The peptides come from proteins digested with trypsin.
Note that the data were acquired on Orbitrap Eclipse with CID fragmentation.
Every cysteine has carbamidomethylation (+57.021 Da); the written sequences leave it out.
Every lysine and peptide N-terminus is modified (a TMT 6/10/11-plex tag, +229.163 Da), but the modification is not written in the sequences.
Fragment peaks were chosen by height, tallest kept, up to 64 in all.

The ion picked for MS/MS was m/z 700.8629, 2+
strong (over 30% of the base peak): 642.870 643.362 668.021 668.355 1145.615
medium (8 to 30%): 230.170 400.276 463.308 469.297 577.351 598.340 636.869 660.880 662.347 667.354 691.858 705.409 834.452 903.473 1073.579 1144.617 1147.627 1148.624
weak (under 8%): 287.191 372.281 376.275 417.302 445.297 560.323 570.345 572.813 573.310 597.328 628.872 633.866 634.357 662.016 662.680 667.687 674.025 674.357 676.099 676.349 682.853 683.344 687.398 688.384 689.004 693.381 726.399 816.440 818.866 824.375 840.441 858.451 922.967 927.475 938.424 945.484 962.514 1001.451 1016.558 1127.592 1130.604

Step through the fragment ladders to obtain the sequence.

The 2+ precursor ion, m/z 700.8629, has neutral mass 1399.711 Da.

y series, reading in from the C-terminus, initial value water plus a proton (19.018):
y1 376.275: +357.257 = K(+229.16)
y2 463.308: +87.033 = S
y3 577.351: +114.043 = N
y4 705.409: +128.058 = Q
y5 834.452: +129.043 = E
y6 1001.451: +166.999 = S(+79.97)
Delta (MH+ - last y): 399.27 = a gap (could be A + V, or G + L/I, after taking off the terminal +229.16, in either order)

Reading from the N-terminal end, the b series starts at a proton (1.007):
b1 287.191: +286.184 = G with the terminal +229.16
b2 400.276: +113.085 = L/I
b? 824.375: +424.099 = a gap that this step does not resolve
b? 938.424: +114.049 = N
Remaining mass between the last b ion and MH+ - H2O: 444.28 = a gap (could be K(+229.16) + S, in either order)

GLS(ph)EQNSK, calculated mass 1399.711 Da, is the peptide that was matched. The masses do not tell L from I, so that choice is not read from the ladders.

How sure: confident, 99%
Assigned peaks: cleaved tag 230.17 | b(1) 287.19 | a(2) 372.28 | y(1) 376.28 | b(2) 400.28 | y(2)-H2O 445.30 | y(2) 463.31 | b(3)-H3PO4 469.30 | y(3)-NH3 560.32 | y(3) 577.35 | b(4)-H3PO4 598.34 | y(4)-H2O 687.40 | y(4)-NH3 688.38 | precursor-H2O(2+) 691.86 | y(4) 705.41 | b(5)-H3PO4 726.40 | y(5)-H2O 816.44 | b(5) 824.38 | y(5) 834.45 | b(6)-H3PO4 840.44 | y(6)-H3PO4 903.47 | b(7)-H3PO4 927.48 | b(6) 938.42 | y(6) 1001.45 | y(7)-H3PO4 1016.56